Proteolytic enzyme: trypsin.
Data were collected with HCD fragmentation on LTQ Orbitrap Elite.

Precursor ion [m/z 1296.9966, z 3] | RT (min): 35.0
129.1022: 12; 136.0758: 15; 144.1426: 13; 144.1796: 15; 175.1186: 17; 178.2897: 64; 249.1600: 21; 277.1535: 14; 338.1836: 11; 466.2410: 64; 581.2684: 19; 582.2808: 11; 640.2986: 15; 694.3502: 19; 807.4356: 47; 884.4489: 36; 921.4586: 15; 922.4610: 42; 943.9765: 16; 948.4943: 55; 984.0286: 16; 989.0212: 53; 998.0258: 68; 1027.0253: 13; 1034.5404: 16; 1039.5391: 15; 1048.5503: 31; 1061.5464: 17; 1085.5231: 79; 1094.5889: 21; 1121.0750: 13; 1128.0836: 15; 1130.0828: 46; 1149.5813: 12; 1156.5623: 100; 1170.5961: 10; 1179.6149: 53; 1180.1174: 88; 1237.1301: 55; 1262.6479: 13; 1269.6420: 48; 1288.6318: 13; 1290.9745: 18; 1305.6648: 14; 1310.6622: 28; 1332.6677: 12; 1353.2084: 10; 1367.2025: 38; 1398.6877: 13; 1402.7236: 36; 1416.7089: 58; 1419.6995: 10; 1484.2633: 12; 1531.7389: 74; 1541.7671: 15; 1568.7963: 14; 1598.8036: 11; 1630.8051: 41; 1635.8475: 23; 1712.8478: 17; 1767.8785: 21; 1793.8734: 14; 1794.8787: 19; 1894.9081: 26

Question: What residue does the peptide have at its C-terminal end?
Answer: Arginine (R).

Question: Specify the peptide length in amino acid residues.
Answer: It has 32 residues.

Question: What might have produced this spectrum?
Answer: {"LYSEFLGKRPWFAGDKVTYVDFLAYDILDQYR": "confident, 99%"}

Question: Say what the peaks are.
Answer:
m/z 136.0758: immonium Y
m/z 175.1186: y1
m/z 249.1600: a2
m/z 277.1535: b2
m/z 338.1836: y2
m/z 466.2410: y3
m/z 581.2684: y4
m/z 640.2986: b5
m/z 694.3502: y5
m/z 807.4356: y6
m/z 884.4489: b15²⁺
m/z 922.4610: y7
m/z 948.4943: b16²⁺
m/z 989.0212: b17-H2O²⁺
m/z 998.0258: b17²⁺
m/z 1039.5391: b18-H2O²⁺
m/z 1048.5503: b18²⁺
m/z 1061.5464: y17²⁺
m/z 1085.5231: y8
m/z 1094.5889: b9
m/z 1121.0750: b19-H2O²⁺
m/z 1130.0828: b19²⁺
m/z 1156.5623: y9
m/z 1179.6149: b20²⁺
m/z 1180.1174: b20²⁺+i
m/z 1237.1301: b21²⁺
m/z 1269.6420: y10
m/z 1310.6622: b22²⁺
m/z 1367.2025: b23²⁺
m/z 1402.7236: b24²⁺
m/z 1416.7089: y11
m/z 1484.2633: b25²⁺
m/z 1531.7389: y12
m/z 1541.7671: b26²⁺
m/z 1568.7963: y26²⁺
m/z 1630.8051: y13
m/z 1767.8785: b15
m/z 1793.8734: y14
m/z 1794.8787: y14+i
m/z 1894.9081: y15

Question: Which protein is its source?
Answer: Glutathione S-transferase Mu 3 (Gstm3, P19639), residues 137 to 168 (shared; other genes: 1).

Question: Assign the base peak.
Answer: The m/z 1156.5623 peak is y9, meaning the last 9 residues (AYDILDQYR), charge 1+.

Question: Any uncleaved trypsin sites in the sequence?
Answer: Missed cleavage count: 2; located after K8 and K16.